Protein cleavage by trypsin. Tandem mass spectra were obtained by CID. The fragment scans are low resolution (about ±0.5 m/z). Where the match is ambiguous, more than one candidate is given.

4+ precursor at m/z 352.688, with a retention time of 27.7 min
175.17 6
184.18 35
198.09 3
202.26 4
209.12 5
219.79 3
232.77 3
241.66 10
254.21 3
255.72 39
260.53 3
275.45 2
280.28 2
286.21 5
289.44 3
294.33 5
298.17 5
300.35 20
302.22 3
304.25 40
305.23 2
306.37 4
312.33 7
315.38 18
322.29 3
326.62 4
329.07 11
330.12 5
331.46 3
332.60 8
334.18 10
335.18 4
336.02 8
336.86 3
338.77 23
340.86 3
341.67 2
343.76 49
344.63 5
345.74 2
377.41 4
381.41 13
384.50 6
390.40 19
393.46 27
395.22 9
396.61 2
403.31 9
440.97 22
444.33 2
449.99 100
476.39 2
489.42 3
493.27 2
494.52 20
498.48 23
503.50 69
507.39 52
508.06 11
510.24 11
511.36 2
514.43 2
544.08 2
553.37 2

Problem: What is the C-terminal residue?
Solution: It is arginine (R).

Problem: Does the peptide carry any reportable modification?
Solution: Modifications to report: none.

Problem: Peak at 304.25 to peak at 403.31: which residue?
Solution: The observed gap, 99.06, agrees with the residue mass of valine (V), 99.07.

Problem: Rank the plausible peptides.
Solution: AHSVDLRPEVER (prob. 99%)

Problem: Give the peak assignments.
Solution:
y(1)	175.17
b(2)	209.12
b(5)^2	255.72
y(7)^3	300.35
y(2)	304.25
y(5)^2	315.38
y(8)^3	338.77
b(7)-H2O^2	381.41
b(7)^2	390.40
y(6)^2	393.46
b(4)	395.22
y(3)	403.31
y(7)^2	449.99
b(9)-H2O^2	494.52
y(8)-H2O^2	498.48
b(9)^2	503.50
y(8)^2	507.39
b(5)	510.24
b(5) iso1	511.36

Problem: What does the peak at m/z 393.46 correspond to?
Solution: The ion observed at m/z 393.46 is y(6)^2. It represents the last 6 residues (RPEVER), charge 2+.